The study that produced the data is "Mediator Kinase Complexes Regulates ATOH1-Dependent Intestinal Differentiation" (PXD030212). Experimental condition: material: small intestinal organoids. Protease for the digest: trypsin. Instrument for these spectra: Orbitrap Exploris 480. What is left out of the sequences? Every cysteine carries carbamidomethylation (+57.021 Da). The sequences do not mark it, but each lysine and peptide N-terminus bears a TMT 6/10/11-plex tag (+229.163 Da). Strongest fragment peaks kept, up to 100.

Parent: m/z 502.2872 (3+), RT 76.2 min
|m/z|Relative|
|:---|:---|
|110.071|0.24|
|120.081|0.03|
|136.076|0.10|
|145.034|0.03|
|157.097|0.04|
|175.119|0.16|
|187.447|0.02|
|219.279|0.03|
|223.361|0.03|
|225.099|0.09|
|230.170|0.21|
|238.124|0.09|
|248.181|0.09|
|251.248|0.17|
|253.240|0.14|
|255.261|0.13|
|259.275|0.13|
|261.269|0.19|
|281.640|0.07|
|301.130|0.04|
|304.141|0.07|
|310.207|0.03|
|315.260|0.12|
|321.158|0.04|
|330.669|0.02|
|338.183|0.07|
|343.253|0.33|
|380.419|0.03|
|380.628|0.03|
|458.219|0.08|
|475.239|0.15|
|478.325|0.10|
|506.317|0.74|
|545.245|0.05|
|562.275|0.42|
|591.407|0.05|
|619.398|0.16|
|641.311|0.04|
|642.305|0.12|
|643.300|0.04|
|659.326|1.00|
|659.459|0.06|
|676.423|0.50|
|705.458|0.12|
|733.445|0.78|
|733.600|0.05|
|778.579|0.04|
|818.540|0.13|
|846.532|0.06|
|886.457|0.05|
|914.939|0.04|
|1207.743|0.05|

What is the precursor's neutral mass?
1503.840 Da, the result of (m/z minus 1.00728) times 3.

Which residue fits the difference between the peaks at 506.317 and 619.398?
The residue matching the gap of 113.081 is leucine or isoleucine (L/I), residue mass 113.084.

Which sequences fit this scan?
- LYLGGLPSHYR: 99%

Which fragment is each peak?
| m/z | ion |
|---|---|
| 659.33 | y5 |
| 733.45 | b5 |
| 506.32 | b2 |
| 676.42 | b4 |
| 562.28 | y4 |
| 343.25 | b1 |
| 110.07 | H immonium |
| 230.17 | cleaved tag |
| 619.40 | b3 |
| 175.12 | y1 |
| 475.24 | y3 |
| 818.54 | a6 |
| 642.31 | y5-NH3 |
| 315.26 | a1 |
| 478.33 | a2 |
| 136.08 | Y immonium |
| 225.10 | SH internal |
| 238.12 | y3^2+ |
| 458.22 | y3-NH3 |
| 338.18 | y2 |
| 281.64 | y4^2+ |
| 846.53 | b6 |
| 886.46 | y8 |
| 545.25 | y4-NH3 |
| 591.41 | a3 |
| 301.13 | HY internal |
| 641.31 | y5-H2O |
| 321.16 | y2-NH3 |

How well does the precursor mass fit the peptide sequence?
theoretical_mz=502.2873; error=-0.2 ppm.

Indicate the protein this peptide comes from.
Laminin subunit alpha-1 (Lama1, P19137), residues 2844 to 2854.